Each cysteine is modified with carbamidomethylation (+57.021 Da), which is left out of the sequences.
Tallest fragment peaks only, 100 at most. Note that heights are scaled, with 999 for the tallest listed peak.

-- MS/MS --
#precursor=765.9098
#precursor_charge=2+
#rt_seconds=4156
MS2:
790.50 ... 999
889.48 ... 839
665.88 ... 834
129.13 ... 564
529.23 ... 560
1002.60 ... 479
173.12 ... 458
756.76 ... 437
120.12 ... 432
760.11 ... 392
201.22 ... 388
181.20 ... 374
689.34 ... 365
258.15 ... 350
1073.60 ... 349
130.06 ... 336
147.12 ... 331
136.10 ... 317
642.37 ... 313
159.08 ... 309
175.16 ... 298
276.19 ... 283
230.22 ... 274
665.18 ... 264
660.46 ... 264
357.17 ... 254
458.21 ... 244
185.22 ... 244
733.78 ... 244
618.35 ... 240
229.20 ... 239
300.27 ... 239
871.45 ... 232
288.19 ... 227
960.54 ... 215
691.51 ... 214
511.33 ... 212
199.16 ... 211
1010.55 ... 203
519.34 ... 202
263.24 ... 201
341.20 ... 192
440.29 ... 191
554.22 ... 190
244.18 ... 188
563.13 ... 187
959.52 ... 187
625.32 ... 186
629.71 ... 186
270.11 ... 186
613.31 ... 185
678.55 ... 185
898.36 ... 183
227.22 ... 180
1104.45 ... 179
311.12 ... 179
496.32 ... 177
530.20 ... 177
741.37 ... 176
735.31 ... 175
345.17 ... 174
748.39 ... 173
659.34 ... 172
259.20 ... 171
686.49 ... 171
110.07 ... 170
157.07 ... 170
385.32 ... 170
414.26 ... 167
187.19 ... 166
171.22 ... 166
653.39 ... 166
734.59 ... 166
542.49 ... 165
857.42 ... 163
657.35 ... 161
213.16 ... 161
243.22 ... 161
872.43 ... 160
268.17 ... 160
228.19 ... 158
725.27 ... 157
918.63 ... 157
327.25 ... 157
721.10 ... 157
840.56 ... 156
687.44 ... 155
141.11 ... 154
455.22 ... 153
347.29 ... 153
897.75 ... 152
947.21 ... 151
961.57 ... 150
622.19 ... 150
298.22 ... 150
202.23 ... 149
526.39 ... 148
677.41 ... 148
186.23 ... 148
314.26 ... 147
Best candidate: not identified

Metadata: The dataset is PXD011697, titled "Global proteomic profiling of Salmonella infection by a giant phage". Experimental condition: organism: Salmonella enterica serovar Typhimurium; material: cells; medium: M9CA medium with glucose. Digestion enzyme: trypsin. Mass spectrometer used: Orbitrap Fusion Lumos. Expect fragment mass errors of up to 0.5 m/z.